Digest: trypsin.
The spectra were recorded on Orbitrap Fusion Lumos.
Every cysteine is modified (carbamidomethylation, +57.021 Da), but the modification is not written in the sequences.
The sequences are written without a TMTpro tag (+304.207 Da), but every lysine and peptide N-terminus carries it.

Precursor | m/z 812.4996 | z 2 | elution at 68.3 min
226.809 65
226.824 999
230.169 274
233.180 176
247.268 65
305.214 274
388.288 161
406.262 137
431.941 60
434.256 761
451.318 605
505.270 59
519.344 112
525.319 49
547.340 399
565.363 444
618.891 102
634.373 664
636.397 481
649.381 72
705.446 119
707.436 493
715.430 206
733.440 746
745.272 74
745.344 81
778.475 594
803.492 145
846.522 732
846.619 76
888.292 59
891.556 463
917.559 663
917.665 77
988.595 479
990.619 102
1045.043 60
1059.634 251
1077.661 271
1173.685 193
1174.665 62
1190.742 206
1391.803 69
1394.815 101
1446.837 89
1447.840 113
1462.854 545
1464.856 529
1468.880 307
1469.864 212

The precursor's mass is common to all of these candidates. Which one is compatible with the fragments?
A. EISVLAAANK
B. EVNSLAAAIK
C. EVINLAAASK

It's A: EISVLAAANK.

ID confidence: very strong, 99%
Matched peaks: 451.318 is y1+ | 565.363 is y2+ | 636.397 is y3+ | 707.436 is y4+ | 778.475 is y5+ | 891.556 is y6+ | 990.619 is y7+ | 1077.661 is y8+ | 1190.742 is y9+ | 434.256 is b1+ | 547.340 is b2+ | 634.373 is b3+ | 733.440 is b4+ | 846.522 is b5+ | 917.559 is b6+ | 988.595 is b7+ | 1059.634 is b8+ | 1173.685 is b9+ | 715.430 is b4-H2O+ | 406.262 is a1+ | 519.344 is a2+ | 705.446 is a4+ | 803.492 is parent-H2O++ | 305.214 is cleaved tag